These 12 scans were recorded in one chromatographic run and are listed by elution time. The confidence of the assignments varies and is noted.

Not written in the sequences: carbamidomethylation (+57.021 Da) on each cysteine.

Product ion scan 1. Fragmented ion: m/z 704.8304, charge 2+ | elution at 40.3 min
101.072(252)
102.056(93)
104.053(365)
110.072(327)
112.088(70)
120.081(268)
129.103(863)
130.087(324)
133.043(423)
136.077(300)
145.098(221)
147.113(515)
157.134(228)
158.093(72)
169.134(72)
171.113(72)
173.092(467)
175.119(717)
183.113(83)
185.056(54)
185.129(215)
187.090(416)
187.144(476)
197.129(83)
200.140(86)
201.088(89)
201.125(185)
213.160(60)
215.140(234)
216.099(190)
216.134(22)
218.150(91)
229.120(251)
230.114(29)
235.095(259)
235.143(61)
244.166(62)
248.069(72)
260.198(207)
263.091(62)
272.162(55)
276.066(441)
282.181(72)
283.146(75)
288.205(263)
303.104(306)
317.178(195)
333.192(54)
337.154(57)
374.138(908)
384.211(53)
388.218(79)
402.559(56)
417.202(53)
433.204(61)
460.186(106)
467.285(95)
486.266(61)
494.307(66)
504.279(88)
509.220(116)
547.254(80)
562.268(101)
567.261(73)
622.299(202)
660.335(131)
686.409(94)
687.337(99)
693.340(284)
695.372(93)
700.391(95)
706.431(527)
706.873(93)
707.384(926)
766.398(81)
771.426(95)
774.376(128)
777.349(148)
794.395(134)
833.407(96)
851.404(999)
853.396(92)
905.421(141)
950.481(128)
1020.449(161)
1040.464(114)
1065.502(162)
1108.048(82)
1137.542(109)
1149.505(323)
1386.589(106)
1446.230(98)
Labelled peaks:
| m/z | ion |
|---|---|
| 101.072 | Q immonium |
| 129.103 | y1-H2O+ |
| 130.087 | y1-NH3+ |
| 133.043 | C(cam) immonium |
| 145.098 | a2+ |
| 147.113 | y1+ |
| 173.092 | b2+ |
| 244.166 | a3+ |
| 272.162 | b3+ |
| 333.192 | y2+ |
| 562.268 | y4+ |
| 777.349 | y6+ |
Top hit: TAVSCLSQNDWK - 0.80

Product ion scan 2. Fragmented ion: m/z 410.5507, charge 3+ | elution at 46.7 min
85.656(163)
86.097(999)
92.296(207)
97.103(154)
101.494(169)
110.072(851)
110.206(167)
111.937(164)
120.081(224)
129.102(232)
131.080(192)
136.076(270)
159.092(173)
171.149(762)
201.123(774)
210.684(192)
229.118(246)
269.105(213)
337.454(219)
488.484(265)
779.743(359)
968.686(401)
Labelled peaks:
| m/z | ion |
|---|---|
| 86.097 | L/I immonium |
| 129.102 | y1-H2O+ |
| 131.080 | y2++ |
Top hit: KEELPEDKNK - 0.35

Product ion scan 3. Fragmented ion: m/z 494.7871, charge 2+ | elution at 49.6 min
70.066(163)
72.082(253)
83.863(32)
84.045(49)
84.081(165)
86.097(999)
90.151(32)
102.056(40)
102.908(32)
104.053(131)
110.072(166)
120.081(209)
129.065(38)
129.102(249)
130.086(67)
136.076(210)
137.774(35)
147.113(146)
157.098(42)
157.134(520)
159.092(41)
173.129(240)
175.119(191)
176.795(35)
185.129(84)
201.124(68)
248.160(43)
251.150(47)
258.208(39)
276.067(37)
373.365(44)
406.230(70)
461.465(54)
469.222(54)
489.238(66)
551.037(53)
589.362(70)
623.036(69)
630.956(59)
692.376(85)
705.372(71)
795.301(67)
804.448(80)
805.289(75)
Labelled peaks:
| m/z | ion |
|---|---|
| 84.081 | K-NH3 immonium |
| 86.097 | L/I immonium |
| 129.102 | y1-H2O+ |
| 130.086 | y1-NH3+ |
| 147.113 | y1+ |
| 157.134 | a2+ |
| 185.129 | b2+ |
| 248.160 | y2+ |
| 406.230 | y4+ |
| 804.448 | y8+ |
Top hit: ALGDLISATK - 0.65

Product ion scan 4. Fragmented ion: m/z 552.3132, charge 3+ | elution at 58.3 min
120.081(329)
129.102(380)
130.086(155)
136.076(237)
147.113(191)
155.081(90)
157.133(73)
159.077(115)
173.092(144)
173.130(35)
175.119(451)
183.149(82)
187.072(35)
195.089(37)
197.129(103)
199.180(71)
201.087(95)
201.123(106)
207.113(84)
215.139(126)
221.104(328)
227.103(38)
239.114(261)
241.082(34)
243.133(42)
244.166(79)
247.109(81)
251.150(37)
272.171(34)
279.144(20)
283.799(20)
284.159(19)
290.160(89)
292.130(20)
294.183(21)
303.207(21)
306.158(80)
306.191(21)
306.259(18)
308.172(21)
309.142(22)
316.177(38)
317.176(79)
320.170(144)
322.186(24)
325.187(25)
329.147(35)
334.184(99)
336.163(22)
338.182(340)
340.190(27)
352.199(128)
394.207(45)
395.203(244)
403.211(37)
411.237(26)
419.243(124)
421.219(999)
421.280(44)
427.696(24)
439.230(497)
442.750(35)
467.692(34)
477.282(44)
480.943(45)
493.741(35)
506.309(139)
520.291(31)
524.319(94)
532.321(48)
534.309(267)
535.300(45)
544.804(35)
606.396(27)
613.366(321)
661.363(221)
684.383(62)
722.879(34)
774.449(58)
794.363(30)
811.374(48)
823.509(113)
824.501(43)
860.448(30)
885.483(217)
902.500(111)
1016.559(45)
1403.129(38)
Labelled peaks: no assignments
Top hit: no peptide assigned

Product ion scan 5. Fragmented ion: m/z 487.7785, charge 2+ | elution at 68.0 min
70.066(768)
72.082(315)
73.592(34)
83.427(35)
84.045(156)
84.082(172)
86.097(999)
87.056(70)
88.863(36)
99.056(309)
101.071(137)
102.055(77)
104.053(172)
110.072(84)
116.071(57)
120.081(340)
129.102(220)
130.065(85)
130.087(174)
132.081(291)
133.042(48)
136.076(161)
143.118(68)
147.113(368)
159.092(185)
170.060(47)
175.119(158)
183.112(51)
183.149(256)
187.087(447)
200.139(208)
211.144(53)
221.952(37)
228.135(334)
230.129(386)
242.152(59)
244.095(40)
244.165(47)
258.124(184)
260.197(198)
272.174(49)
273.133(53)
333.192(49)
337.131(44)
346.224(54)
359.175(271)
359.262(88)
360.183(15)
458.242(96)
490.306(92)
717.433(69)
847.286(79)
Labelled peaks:
| m/z | ion |
|---|---|
| 72.082 | V immonium |
| 84.082 | K-NH3 immonium |
| 86.097 | L/I immonium |
| 87.056 | N immonium |
| 104.053 | M immonium |
| 129.102 | y1-H2O+ |
| 130.087 | y1-NH3+ |
| 147.113 | y1+ |
| 159.092 | W immonium |
| 230.129 | a2+ |
| 258.124 | b2+ |
| 260.197 | y2+ |
| 359.175 | int. NIM |
| 359.262 | y3+ |
| 458.242 | int. NIMV |
| 490.306 | y4+ |
| 717.433 | y6+ |
Top hit: AWNIMVLK - 0.80

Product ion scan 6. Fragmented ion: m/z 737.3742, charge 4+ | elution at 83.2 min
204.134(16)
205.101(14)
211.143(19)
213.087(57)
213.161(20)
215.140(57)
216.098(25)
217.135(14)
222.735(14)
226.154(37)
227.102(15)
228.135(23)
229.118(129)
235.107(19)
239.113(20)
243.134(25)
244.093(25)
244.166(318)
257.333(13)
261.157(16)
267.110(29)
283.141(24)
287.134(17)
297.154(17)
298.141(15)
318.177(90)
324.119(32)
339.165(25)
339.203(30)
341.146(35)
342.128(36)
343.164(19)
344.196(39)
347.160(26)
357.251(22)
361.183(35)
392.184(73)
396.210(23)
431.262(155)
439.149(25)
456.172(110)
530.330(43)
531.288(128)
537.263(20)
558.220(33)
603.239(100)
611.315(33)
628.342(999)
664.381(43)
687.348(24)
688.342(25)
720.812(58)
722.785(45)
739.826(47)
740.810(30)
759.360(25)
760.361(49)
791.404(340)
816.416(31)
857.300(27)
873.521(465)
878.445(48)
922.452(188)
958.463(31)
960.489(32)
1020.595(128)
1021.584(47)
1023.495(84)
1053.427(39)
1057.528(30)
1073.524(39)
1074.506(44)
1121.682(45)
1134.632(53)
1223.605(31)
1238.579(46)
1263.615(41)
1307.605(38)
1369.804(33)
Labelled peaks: no assignments
Top hit: not identified

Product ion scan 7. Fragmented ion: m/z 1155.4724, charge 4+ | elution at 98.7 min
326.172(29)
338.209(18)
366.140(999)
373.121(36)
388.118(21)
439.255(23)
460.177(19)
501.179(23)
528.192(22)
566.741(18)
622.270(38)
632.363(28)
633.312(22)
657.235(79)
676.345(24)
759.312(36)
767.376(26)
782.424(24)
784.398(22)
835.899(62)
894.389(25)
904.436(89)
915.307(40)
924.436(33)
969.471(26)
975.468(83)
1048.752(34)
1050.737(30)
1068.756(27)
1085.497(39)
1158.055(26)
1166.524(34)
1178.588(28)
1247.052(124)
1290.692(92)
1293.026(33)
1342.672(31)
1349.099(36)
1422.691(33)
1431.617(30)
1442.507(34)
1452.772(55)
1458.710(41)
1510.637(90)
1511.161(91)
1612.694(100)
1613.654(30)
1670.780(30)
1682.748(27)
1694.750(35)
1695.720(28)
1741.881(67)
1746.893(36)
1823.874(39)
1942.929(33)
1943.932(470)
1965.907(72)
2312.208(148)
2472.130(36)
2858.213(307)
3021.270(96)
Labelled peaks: no assignments
Top hit: unidentified

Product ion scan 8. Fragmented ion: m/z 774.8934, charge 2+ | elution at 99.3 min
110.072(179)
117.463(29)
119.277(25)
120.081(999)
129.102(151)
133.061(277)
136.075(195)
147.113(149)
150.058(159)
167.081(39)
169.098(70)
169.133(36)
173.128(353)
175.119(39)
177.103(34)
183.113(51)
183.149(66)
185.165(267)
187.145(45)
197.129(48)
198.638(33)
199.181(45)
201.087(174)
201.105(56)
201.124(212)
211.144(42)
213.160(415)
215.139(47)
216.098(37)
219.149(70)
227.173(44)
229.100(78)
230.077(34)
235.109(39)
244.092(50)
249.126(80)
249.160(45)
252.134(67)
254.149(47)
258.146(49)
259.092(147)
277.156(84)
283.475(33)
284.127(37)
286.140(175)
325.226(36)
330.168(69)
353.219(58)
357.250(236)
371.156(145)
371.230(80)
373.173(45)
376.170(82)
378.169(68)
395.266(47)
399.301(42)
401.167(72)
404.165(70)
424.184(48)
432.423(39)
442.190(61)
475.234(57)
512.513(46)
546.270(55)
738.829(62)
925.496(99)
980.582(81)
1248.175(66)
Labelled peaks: no assignments
Top hit: no confident match

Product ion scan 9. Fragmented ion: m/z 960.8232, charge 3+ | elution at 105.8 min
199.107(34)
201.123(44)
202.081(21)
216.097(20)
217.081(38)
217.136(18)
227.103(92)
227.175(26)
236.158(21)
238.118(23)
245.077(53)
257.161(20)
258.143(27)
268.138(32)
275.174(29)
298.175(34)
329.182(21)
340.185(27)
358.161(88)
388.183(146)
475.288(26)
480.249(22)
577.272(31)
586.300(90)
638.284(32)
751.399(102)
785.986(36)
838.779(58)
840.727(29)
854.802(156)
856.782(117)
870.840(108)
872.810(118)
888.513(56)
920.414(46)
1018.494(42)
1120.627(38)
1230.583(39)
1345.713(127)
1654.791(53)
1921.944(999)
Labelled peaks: no assignments
Top hit: no confident match

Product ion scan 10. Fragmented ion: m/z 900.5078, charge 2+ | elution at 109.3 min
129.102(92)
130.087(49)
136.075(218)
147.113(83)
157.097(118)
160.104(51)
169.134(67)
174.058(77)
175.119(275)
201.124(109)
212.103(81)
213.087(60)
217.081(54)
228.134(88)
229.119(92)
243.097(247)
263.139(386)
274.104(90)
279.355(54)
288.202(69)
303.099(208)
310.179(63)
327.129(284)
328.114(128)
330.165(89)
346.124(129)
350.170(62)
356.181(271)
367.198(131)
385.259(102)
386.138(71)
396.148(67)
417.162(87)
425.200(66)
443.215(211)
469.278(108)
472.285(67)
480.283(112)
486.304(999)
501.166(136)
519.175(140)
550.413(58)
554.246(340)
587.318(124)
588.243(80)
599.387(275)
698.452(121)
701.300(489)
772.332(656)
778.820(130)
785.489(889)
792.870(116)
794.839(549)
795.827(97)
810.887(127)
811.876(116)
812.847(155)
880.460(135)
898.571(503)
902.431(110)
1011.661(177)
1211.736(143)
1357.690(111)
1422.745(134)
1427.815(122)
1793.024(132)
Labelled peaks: no assignments
Top hit: none found

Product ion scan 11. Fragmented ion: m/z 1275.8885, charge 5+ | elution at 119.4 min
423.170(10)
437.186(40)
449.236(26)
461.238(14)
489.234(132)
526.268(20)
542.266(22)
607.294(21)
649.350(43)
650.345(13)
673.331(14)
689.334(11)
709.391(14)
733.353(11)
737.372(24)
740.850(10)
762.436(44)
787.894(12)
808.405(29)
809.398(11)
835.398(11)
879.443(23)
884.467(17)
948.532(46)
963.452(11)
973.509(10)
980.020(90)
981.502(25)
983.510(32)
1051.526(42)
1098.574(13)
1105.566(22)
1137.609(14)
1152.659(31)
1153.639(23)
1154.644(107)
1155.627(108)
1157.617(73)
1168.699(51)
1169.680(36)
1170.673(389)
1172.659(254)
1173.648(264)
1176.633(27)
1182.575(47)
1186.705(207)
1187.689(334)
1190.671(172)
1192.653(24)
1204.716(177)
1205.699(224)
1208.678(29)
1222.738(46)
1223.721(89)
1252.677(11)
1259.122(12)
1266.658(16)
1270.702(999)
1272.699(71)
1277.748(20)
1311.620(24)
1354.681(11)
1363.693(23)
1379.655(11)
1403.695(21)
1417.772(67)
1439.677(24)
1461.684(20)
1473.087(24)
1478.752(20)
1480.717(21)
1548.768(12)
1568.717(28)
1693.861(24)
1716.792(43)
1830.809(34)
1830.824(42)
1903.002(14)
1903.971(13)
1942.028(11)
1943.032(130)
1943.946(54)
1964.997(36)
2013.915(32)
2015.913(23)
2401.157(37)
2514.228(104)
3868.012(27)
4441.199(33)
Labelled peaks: no assignments
Top hit: unknown

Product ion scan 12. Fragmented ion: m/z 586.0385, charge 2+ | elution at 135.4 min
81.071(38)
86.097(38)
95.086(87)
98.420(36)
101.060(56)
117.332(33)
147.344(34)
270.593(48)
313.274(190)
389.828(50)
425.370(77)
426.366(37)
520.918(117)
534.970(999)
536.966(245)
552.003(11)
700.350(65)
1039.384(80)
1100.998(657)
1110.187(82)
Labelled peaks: no assignments
Top hit: no reliable match

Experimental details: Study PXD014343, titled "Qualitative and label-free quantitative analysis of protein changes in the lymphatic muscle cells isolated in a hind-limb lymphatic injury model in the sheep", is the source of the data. In terms of species, the sample is from Ovis aries. Recorded for this sample: material: primary lymphatic muscle cells (cultured); medium: DMEM high glucose with 10% fetal bovine serum; pooling: cells pooled from three sheep by leg of origin. The sample was digested using trypsin. The instrument was Q Exactive.